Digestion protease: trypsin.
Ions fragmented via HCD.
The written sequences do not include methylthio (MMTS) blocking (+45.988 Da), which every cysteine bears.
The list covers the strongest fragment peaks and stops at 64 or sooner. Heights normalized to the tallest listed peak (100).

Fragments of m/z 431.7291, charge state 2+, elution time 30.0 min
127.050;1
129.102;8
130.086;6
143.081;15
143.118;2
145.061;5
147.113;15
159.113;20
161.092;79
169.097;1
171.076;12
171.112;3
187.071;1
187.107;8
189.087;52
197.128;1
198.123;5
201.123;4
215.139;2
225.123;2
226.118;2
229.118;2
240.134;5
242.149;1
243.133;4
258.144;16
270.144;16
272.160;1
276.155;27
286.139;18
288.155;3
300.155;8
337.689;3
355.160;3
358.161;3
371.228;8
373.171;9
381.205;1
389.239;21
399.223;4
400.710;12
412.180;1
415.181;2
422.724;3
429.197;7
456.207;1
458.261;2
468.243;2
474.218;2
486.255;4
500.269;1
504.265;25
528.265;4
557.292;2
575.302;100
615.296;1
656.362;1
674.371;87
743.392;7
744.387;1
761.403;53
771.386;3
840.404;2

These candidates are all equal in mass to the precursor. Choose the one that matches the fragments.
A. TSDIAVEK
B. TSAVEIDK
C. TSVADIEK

Option C: TSVADIEK.

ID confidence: 0.99
Identified fragments: y1-H2O at 129.102 | y1-NH3 at 130.086 | int. VA-CO at 143.118 | y1 at 147.113 | int. SV-CO at 159.113 | a2 at 161.092 | int. SV-H2O at 169.097 | b2-H2O at 171.076 | int. VA at 171.112 | int. AD at 187.071 | int. SV at 187.107 | b2 at 189.087 | int. DI-CO at 201.123 | int. IE-CO at 215.139 | int. IE-H2O at 225.123 | int. DI at 229.118 | int. IE at 243.133 | y2-H2O at 258.144 | b3-H2O at 270.144 | y2 at 276.155 | int. VAD at 286.139 | b3 at 288.155 | int. ADI at 300.155 | y6(2+) at 337.689 | int. DIE at 358.161 | y3-H2O at 371.228 | int. SVAD at 373.171 | y7(2+) at 381.205 | y3 at 389.239 | int. VADI at 399.223 | parent-H2O(2+) at 422.724 | int. ADIE at 429.197 | b5-H2O at 456.207 | b5 at 474.218 | y4-H2O at 486.255 | y4 at 504.265 | y5-H2O at 557.292 | y5 at 575.302 | y6-H2O at 656.362 | y6 at 674.371 | y7-H2O at 743.392 | y7 at 761.403